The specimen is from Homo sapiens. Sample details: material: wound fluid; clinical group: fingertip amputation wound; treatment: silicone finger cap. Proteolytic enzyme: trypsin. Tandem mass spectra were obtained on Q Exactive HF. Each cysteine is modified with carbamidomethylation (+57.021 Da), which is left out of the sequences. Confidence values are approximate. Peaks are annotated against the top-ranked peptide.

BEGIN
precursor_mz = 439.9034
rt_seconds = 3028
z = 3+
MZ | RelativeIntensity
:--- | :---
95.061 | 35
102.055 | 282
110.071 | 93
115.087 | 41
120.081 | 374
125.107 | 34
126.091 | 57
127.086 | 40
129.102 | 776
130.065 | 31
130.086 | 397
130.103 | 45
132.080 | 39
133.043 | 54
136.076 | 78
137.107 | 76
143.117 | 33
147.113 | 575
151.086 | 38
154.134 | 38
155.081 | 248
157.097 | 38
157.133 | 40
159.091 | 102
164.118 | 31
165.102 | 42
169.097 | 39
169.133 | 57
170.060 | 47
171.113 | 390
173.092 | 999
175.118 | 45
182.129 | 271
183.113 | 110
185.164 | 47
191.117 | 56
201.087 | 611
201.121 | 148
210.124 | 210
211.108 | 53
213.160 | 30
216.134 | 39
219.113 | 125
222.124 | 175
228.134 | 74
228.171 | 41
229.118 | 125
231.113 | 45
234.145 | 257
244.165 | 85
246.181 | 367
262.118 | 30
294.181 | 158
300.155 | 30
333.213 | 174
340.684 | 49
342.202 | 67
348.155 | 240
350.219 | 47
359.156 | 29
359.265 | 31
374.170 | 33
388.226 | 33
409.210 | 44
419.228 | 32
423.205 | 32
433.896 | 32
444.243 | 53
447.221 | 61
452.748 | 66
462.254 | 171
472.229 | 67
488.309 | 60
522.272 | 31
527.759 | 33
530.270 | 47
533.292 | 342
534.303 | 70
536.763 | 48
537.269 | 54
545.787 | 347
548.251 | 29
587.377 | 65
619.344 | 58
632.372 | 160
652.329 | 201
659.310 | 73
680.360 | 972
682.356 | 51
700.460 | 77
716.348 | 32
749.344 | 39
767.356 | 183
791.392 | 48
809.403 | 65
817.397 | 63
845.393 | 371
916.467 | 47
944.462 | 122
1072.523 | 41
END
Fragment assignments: y1 147.11; y2 246.18; y5 619.34; y6²⁺ 388.23; y7²⁺ 452.75; y8²⁺ 545.79; b2 228.13; b8 1072.52; b8²⁺ 536.76; y1-H2O 129.10; y1-NH3 130.09; y2-H2O 228.17; y8-NH3²⁺ 537.27; b2-H2O 210.12; b2-NH3 211.11; b8-H2O²⁺ 527.76; prec-H2O³⁺ 433.90; internal PFE 374.17; internal WER 472.23; internal ERPF 530.27; immonium E 102.06; immonium F 120.08; immonium K(ac)-NH3 126.09; immonium K(ac) 143.12; immonium W 159.09
First choice: GK[+42.0106]WERPFEVK
Reliability: about even, 50%
Lower-ranked matches: [+42.0106]-GKWERPFEVK - less likely, 30%
Localization is not certain.
Precursor neutral mass: 1316.688 Da